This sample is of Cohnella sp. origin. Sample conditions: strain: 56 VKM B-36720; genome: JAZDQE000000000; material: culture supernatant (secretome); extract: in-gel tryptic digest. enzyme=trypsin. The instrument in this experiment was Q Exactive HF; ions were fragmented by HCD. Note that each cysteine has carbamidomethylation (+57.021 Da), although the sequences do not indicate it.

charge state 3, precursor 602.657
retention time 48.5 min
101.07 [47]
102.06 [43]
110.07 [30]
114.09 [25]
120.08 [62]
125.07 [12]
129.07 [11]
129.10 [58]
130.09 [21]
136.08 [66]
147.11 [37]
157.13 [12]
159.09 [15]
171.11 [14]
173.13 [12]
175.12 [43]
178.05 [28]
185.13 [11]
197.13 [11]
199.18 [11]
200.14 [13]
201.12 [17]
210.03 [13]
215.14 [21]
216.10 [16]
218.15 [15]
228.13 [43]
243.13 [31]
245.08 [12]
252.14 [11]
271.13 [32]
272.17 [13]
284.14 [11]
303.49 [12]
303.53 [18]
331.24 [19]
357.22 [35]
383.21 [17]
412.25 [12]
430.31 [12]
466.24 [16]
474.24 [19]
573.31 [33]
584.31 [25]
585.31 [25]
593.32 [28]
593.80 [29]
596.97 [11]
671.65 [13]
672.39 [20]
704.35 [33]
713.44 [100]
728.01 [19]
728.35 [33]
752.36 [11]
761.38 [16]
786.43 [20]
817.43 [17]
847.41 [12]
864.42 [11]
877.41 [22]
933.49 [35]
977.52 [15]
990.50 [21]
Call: TNKYIDETQPWVLAK (99%)
Molecular formula: C83H128N20O25; Cleavages seen: 8 of 14; Stretches of unproven order: T1-N2, K3-I5, D6-E7, T8-Q9, P10-W11
Ions assigned:
Imm-Q 101.07
Imm-E 102.06
y1-H2O 129.10
y1-NH3 130.09
Imm-Y 136.08
y1 147.11
Imm-W 159.09
y2-H2O 200.14
y2-NH3 201.12
b2 216.10
y2 218.15
y3 331.24
y6^2+ 357.22
int PWV 383.21
y4 430.31
y10^2+ 593.80
y6 713.44
b7 864.42